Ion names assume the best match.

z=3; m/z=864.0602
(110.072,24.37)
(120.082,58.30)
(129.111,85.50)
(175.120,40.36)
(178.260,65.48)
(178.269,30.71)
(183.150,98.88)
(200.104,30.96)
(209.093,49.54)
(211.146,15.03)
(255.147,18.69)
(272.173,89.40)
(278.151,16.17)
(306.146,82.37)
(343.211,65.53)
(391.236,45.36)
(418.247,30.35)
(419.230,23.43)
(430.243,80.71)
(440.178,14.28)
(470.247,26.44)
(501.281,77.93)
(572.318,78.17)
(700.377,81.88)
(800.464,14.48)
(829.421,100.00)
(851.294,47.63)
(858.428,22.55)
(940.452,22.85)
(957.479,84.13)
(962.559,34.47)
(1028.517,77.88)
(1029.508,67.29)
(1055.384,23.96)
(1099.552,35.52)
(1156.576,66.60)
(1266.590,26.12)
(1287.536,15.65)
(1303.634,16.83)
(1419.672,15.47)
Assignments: 175.120 is y1; 272.173 is y2; 343.211 is y3; 430.243 is y4; 501.281 is y5; 572.318 is y6; 700.377 is y7; 829.421 is y8; 957.479 is y9; 1028.517 is y10; 1099.552 is y11; 1156.576 is y12; 1303.634 is y13; 1287.536 is b12; 255.147 is y2-NH3; 278.151 is y6-NH3^2; 940.452 is y9-NH3; 209.093 is b2-H2O; 306.146 is b3-H2O; 419.230 is b4-H2O; 183.150 is internal PL-CO; 200.104 is internal AQ; 211.146 is internal PL; 120.082 is imm. F
Peptide: Q[Deamidated]PPLPSGM[Oxidation]DTMDFGAAQEQAASAPR
Confidence in the match: low
Other candidates: Q[Deamidated]PPLPSGMDTM[Oxidation]DFGAAQEQAASAPR (very low)
Source protein: Monophenol monooxygenase protein (RHE_PD00076, Q8KIL0) | Species: Rhizobium etli

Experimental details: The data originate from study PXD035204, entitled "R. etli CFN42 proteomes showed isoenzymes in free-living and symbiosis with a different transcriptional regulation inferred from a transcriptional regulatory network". Sample source (organism): Rhizobium etli CFN 42. Comparative proteomics of Rhizobium etli CFN42 grown free-living for 6 h in ammonium-succinate minimal medium versus bacteroids isolated from Phaseolus vulgaris nodules at 18 days post-inoculation. Protein profiles were used to identify condition-specific isoenzymes and to infer transcriptional regulatory networks for each state. The sample: strain: CFN42; material: bacteroids from root nodules; setting: symbiosis with Phaseolus vulgaris; time: 18 days post-inoculation. Cleaved with trypsin. The peptide ions were fragmented by HCD; the mass spectrometer was LTQ.